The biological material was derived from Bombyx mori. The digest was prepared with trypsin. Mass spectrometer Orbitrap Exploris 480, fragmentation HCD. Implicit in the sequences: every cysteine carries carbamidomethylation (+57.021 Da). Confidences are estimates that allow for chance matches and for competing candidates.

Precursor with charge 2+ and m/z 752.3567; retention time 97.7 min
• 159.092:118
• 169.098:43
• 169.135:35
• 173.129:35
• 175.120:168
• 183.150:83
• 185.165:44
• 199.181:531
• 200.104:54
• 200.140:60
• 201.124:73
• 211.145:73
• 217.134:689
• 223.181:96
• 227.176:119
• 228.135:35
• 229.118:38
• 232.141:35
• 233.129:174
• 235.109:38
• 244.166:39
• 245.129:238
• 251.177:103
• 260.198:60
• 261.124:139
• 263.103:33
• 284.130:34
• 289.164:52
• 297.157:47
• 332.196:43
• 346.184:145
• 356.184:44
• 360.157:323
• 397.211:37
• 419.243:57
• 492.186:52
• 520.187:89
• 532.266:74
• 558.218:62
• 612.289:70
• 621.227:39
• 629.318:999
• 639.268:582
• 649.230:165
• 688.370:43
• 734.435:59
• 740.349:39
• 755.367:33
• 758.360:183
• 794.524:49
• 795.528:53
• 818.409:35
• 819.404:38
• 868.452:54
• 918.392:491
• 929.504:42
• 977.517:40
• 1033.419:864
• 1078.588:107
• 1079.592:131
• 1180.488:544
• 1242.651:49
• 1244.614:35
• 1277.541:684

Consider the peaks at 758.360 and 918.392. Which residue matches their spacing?
The step is 160.032; cysteine (C) with carbamidomethylation has residue mass 160.031 and matches it.

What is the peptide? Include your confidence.
* LIPFDCEPWGGGR - very strong, 99%

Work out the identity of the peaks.
159.092 imm(W), 175.120 y1+, 183.150 IP-CO internal, 199.181 a2+, 211.145 IP internal, 217.134 PF-CO internal, 227.176 b2+, 232.141 y2+, 235.109 FD-CO internal, 245.129 PF internal, 263.103 FD internal, 289.164 y3+, 346.184 y4+, 360.157 PFD internal, 520.187 PFDC internal, 532.266 y5+, 612.289 y6-NH3+, 629.318 y6+, 649.230 PFDCE internal, 740.349 y7-H2O+, 758.360 y7+, 918.392 y8+, 1033.419 y9+, 1180.488 y10+, 1277.541 y11+

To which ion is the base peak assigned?
The peak at m/z 629.318 is assigned to y6+, which represents the last 6 residues (PWGGGR), charge 1+.

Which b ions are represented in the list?
b2.